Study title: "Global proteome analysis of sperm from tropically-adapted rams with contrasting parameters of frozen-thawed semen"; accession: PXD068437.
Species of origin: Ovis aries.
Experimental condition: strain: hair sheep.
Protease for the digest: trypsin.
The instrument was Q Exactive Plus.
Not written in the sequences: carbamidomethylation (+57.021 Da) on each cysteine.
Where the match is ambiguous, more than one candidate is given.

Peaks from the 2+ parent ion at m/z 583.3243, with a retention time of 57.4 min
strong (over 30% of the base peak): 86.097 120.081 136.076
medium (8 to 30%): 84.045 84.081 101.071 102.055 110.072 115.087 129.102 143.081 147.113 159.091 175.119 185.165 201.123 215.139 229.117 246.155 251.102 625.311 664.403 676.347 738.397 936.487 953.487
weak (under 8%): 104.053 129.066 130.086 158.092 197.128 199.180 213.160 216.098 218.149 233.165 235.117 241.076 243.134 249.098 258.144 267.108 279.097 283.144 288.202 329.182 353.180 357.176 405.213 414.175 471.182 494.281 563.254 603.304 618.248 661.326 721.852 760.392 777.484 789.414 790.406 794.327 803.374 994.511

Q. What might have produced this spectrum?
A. VLSQLMTFAR
Estimated confidence: confident

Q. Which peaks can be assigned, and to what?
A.
Imm-Q-NH3	84.045
Imm-L/I	86.097
Imm-Q	101.071
Imm-M	104.053
Imm-F	120.081
y1-NH3	158.092
y1	175.119
a2	185.165
b2	213.160
y2	246.155
int LSQ	329.182
y5	625.311
y6	738.397
y8	953.487

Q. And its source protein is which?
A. Beta-3 adrenergic receptor (JEQ12_013243, A0A835ZKQ4), residues 683 to 692; it is shared, with other genes numbering 1.